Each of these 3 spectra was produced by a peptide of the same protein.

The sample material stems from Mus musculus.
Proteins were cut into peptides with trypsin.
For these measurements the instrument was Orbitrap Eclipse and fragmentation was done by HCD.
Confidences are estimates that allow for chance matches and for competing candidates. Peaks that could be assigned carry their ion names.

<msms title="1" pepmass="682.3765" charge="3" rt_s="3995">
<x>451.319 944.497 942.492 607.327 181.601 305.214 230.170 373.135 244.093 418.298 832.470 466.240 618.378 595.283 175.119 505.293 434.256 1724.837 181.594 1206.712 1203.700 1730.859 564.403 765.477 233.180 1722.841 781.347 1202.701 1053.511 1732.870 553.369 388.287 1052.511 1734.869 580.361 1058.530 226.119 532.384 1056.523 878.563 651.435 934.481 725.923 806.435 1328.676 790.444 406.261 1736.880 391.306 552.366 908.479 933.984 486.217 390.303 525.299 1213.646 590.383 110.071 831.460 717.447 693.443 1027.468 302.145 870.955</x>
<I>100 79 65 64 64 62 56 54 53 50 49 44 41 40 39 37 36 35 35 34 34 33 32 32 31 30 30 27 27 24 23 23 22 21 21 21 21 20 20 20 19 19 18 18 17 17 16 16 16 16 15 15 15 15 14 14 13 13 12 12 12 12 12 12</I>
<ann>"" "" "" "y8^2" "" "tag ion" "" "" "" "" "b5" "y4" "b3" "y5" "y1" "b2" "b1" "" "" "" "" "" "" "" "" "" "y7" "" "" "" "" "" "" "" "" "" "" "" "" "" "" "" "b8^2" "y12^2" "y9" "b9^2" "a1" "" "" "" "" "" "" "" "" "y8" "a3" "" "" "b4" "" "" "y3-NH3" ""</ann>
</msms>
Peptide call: [TMTpro]-EALVDK[TMTpro]GEEFSGR, secure

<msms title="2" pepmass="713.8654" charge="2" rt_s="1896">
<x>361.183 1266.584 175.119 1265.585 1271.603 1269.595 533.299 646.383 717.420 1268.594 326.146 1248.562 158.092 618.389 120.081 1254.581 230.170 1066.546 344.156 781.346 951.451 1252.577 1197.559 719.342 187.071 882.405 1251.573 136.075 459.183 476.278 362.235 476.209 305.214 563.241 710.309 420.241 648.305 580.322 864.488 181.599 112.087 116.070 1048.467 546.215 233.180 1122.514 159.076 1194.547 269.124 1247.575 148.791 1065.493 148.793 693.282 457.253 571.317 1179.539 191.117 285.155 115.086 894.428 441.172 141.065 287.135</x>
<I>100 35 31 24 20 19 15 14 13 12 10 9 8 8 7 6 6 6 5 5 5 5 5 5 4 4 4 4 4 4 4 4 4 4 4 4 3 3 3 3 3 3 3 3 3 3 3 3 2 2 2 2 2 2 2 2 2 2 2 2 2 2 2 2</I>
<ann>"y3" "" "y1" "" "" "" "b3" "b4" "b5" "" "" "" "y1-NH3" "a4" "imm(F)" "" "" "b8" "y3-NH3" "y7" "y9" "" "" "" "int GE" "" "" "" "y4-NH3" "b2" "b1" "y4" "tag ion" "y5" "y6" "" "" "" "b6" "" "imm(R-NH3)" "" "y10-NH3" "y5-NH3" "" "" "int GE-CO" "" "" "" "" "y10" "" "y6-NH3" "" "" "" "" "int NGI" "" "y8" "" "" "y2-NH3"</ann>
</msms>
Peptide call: [TMTpro]-GNGIAFSDGER, secure

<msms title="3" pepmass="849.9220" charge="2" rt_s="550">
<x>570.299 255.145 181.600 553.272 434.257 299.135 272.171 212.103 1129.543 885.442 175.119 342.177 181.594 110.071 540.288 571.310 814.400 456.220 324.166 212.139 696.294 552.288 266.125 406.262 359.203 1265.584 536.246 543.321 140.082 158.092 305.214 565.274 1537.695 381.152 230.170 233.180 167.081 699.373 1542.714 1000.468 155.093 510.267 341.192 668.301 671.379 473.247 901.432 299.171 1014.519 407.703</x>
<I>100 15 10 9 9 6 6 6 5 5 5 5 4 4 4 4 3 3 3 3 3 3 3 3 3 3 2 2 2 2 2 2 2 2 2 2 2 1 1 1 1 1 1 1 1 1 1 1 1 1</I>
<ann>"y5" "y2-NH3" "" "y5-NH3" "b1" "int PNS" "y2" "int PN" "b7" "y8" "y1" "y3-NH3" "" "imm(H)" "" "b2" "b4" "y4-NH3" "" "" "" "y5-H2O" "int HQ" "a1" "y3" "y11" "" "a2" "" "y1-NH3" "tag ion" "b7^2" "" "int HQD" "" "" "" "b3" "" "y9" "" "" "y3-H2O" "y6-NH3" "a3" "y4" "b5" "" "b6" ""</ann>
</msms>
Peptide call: [TMTpro]-EHQDSLDPNSPR, secure

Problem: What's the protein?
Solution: Cytochrome P450 2F2 (Cyp2f2, P33267).

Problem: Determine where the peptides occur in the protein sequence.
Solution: EALVDKGEEFSGR (86-98), GNGIAFSDGER (110-120), EHQDSLDPNSPR (251-262).

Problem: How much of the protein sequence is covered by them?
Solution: Residues covered: 36; residues in the protein: 491; coverage: 7%.